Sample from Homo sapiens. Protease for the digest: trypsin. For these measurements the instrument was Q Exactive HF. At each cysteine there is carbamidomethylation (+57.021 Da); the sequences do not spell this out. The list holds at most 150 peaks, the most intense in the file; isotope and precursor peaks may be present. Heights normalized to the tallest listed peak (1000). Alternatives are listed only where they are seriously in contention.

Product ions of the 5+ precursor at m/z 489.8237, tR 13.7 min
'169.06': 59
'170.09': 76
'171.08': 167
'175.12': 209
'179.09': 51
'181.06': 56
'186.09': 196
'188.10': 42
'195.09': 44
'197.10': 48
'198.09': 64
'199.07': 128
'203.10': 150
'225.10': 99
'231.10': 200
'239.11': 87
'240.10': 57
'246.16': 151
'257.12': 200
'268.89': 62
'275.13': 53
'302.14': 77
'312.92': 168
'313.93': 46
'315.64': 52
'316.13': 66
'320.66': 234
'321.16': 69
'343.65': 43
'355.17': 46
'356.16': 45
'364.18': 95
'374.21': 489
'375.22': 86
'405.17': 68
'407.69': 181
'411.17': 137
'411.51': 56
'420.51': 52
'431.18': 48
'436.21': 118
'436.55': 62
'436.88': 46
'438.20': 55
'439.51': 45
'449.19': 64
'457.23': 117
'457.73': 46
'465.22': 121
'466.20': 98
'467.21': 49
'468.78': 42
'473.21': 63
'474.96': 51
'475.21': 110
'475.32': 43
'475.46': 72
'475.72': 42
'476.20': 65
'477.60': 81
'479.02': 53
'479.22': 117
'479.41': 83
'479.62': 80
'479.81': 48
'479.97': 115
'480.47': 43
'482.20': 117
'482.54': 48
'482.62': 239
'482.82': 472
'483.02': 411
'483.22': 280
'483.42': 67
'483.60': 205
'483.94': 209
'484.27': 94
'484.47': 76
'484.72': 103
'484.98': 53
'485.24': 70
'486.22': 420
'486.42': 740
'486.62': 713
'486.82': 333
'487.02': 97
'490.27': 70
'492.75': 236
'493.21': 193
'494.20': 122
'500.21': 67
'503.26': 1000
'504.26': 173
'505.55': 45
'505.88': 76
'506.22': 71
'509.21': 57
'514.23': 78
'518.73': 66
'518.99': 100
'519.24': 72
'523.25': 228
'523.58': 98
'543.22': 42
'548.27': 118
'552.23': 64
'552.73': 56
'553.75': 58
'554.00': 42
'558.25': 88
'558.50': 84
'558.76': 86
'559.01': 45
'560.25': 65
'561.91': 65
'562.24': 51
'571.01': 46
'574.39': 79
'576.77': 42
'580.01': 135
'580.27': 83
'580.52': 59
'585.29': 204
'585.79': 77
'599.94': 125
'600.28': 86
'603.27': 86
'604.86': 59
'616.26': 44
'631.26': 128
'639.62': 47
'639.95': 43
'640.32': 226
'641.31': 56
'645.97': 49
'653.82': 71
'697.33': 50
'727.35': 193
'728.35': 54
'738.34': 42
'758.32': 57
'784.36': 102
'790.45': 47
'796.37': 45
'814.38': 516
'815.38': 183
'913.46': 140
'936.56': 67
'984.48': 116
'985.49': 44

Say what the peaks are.
175.12 is y1 +R, 246.16 is y2 +A, 374.21 is y3 +Q, 503.26 is y4 +E, 640.32 is y5 +H, 320.66 is y5^2, 727.35 is y6 +S, 364.18 is y6^2, 814.38 is y7 +S, 407.69 is y7^2, 913.46 is y8 +V, 457.23 is y8^2, 984.48 is y9 +A, 492.75 is y9^2, 585.29 is y11^2 +GQ, 653.82 is y12^2 +H, 436.21 is y12^3, 697.33 is y13^2 +S, 465.22 is y13^3, 784.36 is y15^2 +SS, 523.25 is y15^3, 599.94 is y17^3 +TE, 355.17 is y6-18^2, 796.37 is y7-18, 576.77 is y11-17^2, 198.09 is b2-18, 199.07 is b2-17, 356.16 is b4-18, 494.20 is b5-17, 631.26 is b6-17, 315.64 is b6-18^2, 316.13 is b6-17^2, 431.18 is b8-17^2, 758.32 is b15-17^2, 188.10 is a2, 486.22 is p-18^5, 486.42 is p-17^5, 186.09 is int. GQ, 195.09 is int. HG, 197.10 is int. SH-28, 203.10 is int. TE-28, 225.10 is int. SH, 231.10 is int. TE, 239.11 is int. TH, 257.12 is int. GQA, 275.13 is int. HH, 466.20 is int. HEQA, 482.20 is int. SHEQ, 321.16 is y5^2 iso1, 375.22 is y3 iso1, 436.55 is y12^3 iso1, 436.88 is y12^3 iso2, 457.73 is y8^2 iso1, 467.21 is int. HEQA iso1, 486.62 is p-17^5 iso1, 486.82 is p-17^5 iso2, 487.02 is p-17^5 iso3, 504.26 is y4 iso1, 523.58 is y15^3 iso1, 585.79 is y11^2 iso1, 600.28 is y17^3 iso1, 728.35 is y6 iso1, 815.38 is y7 iso1, 985.49 is y9 iso1

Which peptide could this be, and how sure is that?
  QSGTHHTESSSHGQAVSSHEQAR (secure)

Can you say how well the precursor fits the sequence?
Calc. m/z 489.8235, error +0.3 ppm.

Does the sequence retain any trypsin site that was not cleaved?
No site was missed.

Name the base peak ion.
m/z 503.26 represents y4, namely the last 4 residues (EQAR), charge 1+.